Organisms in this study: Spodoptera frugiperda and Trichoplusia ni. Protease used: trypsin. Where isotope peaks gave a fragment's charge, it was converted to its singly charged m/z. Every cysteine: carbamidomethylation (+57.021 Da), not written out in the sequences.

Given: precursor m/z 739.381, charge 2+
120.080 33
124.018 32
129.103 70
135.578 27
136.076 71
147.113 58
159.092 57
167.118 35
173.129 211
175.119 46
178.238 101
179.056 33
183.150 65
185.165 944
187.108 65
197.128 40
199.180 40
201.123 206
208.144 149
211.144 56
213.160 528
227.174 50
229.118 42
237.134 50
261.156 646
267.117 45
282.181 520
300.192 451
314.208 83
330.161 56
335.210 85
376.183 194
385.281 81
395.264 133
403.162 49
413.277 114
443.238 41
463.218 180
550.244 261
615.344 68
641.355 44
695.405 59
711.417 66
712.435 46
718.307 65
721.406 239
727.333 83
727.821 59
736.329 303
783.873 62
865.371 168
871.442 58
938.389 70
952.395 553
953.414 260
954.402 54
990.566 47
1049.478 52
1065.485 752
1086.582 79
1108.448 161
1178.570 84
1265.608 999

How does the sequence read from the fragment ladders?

The 2+ precursor at m/z 739.381 corresponds to a neutral mass of 1476.747 Da.

y ions read from the C-terminal end; the starting point is water plus a proton (19.018):
y1 147.113: +128.095 = K
y2 261.156: +114.043 = N
y3 376.183: +115.027 = perhaps D
y4 463.218: +87.035 = S
y5 550.244: +87.026 = S
y6 736.329: +186.085 = W
y7 865.371: +129.042 = E
y8 952.395: +87.024 = S
y9 1065.485: +113.090 = L/I
y10 1178.570: +113.085 = L/I
y11 1265.608: +87.038 = S
Last y ion to MH+: 212.15 = a gap that may be L/I + V (this step gives no order)

From the N-terminus, the b series, with one proton (1.007) as its origin:
b2 213.160: +212.153 = a gap that may be L/I + V (this step gives no order)
b3 300.192: +87.032 = S
b4 413.277: +113.085 = L/I

Reading, N- to C-terminus: [212.153 Da]SLLSEWSS[115.027 Da]NK (unresolved stretches are given as masses). Read L as L or I.

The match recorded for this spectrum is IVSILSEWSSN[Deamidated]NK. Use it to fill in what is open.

IV weighs 212.152, for the gap of 212.153.
N[Deamidated] weighs 115.027, for the gap of 115.027.
Total: 1476.746 Da calculated, 1476.747 Da from the precursor.

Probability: 0.95
Labelled peaks: {"147.11": "y1", "261.16": "y2", "376.18": "y3", "463.22": "y4", "550.24": "y5", "736.33": "y6", "865.37": "y7", "952.40": "y8", "1065.49": "y9", "1178.57": "y10", "1265.61": "y11", "213.16": "b2", "300.19": "b3", "413.28": "b4", "129.10": "y1-H2O", "282.18": "b3-H2O", "395.26": "b4-H2O", "185.17": "a2", "385.28": "a4", "173.13": "SI-CO internal", "187.11": "VS internal", "199.18": "IL-CO internal", "201.12": "SI internal", "227.17": "IL internal", "314.21": "SIL internal", "403.16": "SEW internal", "159.09": "immonium W"}